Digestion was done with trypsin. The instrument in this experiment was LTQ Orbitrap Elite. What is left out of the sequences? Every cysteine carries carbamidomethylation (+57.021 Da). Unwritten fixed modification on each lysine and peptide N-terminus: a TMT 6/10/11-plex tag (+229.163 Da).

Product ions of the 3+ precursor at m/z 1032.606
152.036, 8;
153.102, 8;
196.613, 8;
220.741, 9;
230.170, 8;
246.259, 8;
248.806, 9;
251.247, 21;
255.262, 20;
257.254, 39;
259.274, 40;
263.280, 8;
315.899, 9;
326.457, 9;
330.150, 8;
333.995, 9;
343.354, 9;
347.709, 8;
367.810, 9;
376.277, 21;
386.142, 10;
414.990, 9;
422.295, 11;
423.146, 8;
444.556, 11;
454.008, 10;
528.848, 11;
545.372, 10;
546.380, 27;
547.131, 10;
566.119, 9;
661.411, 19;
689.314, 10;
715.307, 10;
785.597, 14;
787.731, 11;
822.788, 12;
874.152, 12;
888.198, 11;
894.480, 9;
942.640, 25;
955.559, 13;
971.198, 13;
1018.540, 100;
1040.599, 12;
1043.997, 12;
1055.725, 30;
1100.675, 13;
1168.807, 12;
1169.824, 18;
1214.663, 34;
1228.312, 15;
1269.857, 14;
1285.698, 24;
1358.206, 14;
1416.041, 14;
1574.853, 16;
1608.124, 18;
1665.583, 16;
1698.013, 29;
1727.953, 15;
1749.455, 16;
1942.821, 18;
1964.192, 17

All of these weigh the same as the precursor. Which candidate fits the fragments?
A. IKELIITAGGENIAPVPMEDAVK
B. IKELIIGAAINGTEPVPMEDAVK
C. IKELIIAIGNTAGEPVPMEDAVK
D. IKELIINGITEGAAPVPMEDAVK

Candidate A.

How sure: 0.99
Peak annotations: 230.170: cleaved tag | 376.277: y1 | 546.380: y3 | 661.411: y4 | 942.640: b4 | 1018.540: y7 | 1055.725: b5 | 1168.807: b6 | 1214.663: y9 | 1269.857: b7 | 1285.698: y10 | 1698.013: b12